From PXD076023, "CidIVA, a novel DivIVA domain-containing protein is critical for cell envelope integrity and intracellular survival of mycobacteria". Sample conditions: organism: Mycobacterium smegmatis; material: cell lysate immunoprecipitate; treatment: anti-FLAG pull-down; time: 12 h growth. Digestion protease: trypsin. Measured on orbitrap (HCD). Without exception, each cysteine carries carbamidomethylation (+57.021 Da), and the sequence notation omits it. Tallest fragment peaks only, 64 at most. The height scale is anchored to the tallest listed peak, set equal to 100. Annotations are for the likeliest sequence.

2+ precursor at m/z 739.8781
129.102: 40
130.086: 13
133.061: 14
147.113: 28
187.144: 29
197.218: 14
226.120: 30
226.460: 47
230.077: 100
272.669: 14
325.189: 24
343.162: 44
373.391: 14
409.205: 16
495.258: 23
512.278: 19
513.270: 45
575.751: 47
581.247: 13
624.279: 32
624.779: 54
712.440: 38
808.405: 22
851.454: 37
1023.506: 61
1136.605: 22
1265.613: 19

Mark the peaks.
147.113 y1; 512.278 y4; 851.454 y7; 1023.506 y9; 1136.605 y10; 230.077 b2; 343.162 b3; 513.270 b5; 129.102 y1-H2O; 130.086 y1-NH3; 495.258 b5-H2O

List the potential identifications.
DNLLGDPEIHVEK - very high

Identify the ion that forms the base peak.
That peak, m/z 230.077, is b2: the first 2 residues (DN), charge 1+.

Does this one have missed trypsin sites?
Zero missed sites.